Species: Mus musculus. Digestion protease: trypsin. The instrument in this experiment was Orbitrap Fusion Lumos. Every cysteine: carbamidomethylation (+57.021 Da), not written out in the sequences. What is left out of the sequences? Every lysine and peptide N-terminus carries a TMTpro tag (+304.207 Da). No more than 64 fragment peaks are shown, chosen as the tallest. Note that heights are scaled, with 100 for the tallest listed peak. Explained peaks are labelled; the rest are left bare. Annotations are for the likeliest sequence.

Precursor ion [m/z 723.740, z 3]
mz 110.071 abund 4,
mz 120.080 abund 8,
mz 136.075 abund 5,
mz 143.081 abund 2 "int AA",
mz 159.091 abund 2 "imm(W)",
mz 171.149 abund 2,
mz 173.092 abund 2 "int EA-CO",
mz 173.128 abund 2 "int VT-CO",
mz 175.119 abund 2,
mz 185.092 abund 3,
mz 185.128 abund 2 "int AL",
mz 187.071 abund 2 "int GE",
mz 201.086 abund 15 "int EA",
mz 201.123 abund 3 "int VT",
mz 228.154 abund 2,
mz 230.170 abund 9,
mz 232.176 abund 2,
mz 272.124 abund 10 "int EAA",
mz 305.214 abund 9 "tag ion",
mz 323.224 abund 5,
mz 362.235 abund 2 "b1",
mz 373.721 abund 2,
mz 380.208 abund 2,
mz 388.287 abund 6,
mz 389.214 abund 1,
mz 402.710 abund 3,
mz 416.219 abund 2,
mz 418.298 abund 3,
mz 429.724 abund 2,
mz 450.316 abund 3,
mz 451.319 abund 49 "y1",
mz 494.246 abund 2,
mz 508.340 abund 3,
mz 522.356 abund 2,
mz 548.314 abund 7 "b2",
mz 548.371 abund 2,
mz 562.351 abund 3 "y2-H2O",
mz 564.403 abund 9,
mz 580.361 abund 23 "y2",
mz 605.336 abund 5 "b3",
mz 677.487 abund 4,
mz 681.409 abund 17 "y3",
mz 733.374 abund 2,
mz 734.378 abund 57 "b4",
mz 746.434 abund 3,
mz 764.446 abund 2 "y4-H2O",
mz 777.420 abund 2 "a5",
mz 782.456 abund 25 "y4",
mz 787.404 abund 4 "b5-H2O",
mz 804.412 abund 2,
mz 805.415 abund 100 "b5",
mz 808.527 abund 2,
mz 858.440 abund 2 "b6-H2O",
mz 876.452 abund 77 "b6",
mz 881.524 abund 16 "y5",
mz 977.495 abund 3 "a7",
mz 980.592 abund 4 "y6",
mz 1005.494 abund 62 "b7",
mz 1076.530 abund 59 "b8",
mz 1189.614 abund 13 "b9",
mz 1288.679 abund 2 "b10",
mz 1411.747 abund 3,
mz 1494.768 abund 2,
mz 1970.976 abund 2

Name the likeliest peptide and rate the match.
GWGEAAEALVVTTEK
Conf.: 99%

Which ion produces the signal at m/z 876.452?
Ion b6 is the peak at m/z 876.452: the first 6 residues (GWGEAA), charge 1+.

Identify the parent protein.
Protein sidekick-2 (Sdk2, Q6V4S5), residues 1386 to 1400.

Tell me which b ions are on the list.
b1, b2, b3, b4, b5, b6, b7, b8, b9 and b10.